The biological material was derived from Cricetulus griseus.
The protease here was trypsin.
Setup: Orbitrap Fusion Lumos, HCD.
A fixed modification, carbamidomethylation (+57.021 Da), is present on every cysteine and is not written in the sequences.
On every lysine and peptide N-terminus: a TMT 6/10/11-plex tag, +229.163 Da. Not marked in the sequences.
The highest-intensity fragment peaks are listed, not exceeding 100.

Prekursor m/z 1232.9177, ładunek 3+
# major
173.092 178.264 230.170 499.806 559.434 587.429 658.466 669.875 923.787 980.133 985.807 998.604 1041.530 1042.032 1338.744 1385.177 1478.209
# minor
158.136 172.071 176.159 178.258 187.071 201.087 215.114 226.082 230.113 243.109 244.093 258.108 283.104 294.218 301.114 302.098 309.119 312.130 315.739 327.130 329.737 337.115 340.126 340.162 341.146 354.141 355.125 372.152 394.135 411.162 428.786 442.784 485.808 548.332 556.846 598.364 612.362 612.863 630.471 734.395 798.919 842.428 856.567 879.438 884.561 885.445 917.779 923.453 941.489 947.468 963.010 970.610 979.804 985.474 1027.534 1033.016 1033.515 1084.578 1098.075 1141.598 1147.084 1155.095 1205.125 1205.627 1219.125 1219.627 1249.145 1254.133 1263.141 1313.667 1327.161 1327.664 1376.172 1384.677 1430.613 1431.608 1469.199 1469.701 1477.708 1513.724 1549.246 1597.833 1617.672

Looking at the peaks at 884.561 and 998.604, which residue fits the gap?
Gap 114.043: asparagine (N), residue mass 114.043.

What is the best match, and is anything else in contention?
1. KAPENPQDEEERAELNQSEDADAAENGAGGP | 0.99

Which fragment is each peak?
587.429 [b(1)] | 658.466 [b(2)] | 998.604 [b(5)] | 1385.177 [b(20)++ M+1] | 230.170 [intact tag] | 173.092 [y(2)] | 1042.032 [b(14)++ M+1] | 1338.744 [b(8)] | 499.806 [b(5)++] | 669.875 [b(8)++] | 559.434 [a(1)] | 1041.530 [b(14)++] | 243.109 [internal NQ] | 884.561 [b(4)] | 630.471 [a(2)] | 230.113 [y(3)] | 1469.701 [b(22)-NH3++ M+1] | 1384.677 [b(20)++] | 442.784 [b(4)++] | 1155.095 [b(16)++] | 1327.664 [b(19)++ M+1] | 283.104 [internal ENG-H2O] | 1477.708 [b(22)++] | 226.082 [internal EN-H2O] | 1033.515 [b(14)-NH3++ M+1] | 172.071 [internal NG] | 329.737 [b(2)++] | 941.489 [b(12)++] | 612.863 [b(7)++ M+1] | 1098.075 [b(15)++] | 1327.161 [b(19)++] | 612.362 [b(7)++] | 258.108 [internal ADA] | 187.071 [internal DA] | 1376.172 [b(20)-NH3++] | 301.114 [internal ENG] | 372.152 [internal AENG] | 201.087 [internal AE] | 1469.199 [b(22)-NH3++] | 215.114 [internal NQ-CO] | 856.567 [a(4)] | 1219.125 [b(17)++] | 970.610 [a(5)] | 244.093 [internal EN] | 734.395 [b(9)++] | 302.098 [internal DAD] | 548.332 [b(6)++] | 798.919 [b(10)++] | 340.162 [internal NPQ] | 1033.016 [b(14)-NH3++] | 1254.133 [b(18)-NH3++] | 294.218 [b(1)++] | 341.146 [internal PEN]